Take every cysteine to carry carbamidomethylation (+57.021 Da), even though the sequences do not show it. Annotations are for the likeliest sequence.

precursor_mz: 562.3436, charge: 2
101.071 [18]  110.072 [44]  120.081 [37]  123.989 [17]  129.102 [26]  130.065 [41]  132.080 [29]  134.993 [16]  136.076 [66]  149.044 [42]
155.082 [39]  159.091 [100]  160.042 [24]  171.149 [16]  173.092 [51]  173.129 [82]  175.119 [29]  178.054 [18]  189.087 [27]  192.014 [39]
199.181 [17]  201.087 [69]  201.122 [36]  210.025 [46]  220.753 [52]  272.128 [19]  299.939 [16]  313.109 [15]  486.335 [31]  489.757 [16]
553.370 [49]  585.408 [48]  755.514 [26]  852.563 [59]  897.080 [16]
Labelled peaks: 173.092 = a2; 175.119 = y1; 201.087 = b2; 272.128 = b3; 486.335 = y4; 585.408 = y5; 755.514 = y7; 852.563 = y8
Ranking: {"AEAPGIVLVVR": "99%"}
Mods: none | Error: -3.1 ppm | Bond coverage: 6 of 10 | Measured neutral mass: 1122.673 Da

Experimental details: Protease for the digest: trypsin. Recorded on Orbitrap Fusion. Where isotope peaks gave a fragment's charge, it was converted to its singly charged m/z.